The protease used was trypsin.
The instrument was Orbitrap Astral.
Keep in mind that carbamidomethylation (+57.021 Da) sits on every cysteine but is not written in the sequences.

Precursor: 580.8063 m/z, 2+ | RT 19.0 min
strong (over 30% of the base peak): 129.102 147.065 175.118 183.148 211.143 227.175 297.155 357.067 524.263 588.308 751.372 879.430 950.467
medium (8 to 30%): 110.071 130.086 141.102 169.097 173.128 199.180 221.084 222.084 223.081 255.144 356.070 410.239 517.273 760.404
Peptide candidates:
- LPAQYANLDR (confident, 99%)
PTMs: none
Formula: C51H81N15O16
Theoretical neutral mass: 1159.5986 Da
Precursor mass error: -0.5 ppm
Matched intensity: 61%
Residues the ladder does not order: N7-D9
Matched peaks:
141.102 → internal-PA-CO
169.097 → internal-PA
175.118 → y1
183.148 → a2
211.143 → b2
297.155 → internal-PAQ
410.239 → b4
517.273 → y4
524.263 → y9^2
588.308 → y5
751.372 → y6
879.430 → y7
950.467 → y8